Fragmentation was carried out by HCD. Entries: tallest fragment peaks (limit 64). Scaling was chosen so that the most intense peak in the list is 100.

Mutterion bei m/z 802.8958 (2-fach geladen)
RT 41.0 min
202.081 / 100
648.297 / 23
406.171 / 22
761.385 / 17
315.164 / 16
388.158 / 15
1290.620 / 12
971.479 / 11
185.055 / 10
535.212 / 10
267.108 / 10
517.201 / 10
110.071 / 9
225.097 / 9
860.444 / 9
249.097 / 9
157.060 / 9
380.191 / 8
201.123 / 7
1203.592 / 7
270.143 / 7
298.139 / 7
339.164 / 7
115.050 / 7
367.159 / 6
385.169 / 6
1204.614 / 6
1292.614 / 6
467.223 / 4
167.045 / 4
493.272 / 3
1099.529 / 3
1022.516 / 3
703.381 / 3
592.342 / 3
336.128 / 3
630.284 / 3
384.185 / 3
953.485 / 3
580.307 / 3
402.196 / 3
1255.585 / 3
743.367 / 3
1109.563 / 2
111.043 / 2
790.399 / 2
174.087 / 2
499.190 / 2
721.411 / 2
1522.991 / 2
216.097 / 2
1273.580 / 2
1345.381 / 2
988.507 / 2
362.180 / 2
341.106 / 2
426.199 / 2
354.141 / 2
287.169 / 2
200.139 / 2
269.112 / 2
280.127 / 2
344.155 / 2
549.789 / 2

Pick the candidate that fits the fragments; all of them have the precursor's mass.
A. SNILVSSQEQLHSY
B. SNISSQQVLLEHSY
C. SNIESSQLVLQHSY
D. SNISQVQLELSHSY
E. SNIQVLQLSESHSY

Answer: B (SNISSQQVLLEHSY).

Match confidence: almost certain
Annotation:
110.071	imm(H)
174.087	a2
185.055	b2-NH3
201.123	internal IS
202.081	b2
216.097	internal SQ
225.097	internal HS
249.097	internal EH-H2O
267.108	internal EH
269.112	y2
287.169	a3
298.139	b3-NH3
315.164	b3
336.128	internal EHS-H2O
344.155	internal SQQ
354.141	internal EHS
362.180	internal LEH-H2O
380.191	internal LEH
384.185	b4-H2O
385.169	b4-NH3
388.158	y3-H2O
402.196	b4
406.171	y3
467.223	internal LEHS
493.272	internal LLEH
517.201	y4-H2O
535.212	y4
630.284	y5-H2O
648.297	y5
743.367	y6-H2O
761.385	y6
860.444	y7
971.479	y8-NH3
988.507	y8
1099.529	y9-NH3
1203.592	y10
1290.620	y11